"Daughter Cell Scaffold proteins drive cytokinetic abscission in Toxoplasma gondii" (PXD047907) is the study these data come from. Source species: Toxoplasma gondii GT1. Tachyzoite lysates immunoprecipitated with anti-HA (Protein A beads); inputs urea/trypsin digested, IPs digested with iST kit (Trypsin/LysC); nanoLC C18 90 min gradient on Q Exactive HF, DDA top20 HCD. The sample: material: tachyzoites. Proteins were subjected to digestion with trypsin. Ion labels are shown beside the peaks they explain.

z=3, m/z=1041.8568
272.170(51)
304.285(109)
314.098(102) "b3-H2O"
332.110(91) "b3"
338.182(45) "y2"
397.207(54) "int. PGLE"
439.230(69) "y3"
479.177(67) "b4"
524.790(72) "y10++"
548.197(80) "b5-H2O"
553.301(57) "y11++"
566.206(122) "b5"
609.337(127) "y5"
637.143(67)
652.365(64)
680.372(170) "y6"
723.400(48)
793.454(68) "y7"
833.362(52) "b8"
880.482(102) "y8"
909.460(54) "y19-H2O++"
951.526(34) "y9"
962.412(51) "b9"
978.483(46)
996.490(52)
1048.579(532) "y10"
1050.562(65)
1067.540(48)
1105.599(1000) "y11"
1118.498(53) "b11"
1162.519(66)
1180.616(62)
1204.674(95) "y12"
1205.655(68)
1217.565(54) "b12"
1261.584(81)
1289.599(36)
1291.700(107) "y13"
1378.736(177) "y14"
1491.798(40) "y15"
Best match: DSEFSPGLEGVVAGESAISSVGPASLAGLTYR (secure, 99%)
Modified residues: none
Calculated mass: 3122.5408 Da
Precursor error: +2.5 ppm
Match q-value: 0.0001
Organism: Toxoplasma gondii
Measured neutral mass: 3122.549 Da
Order not shown by the fragments: D1-E3, P6-L8, G10-V11, A13-A17, G28-L29, Y31-R32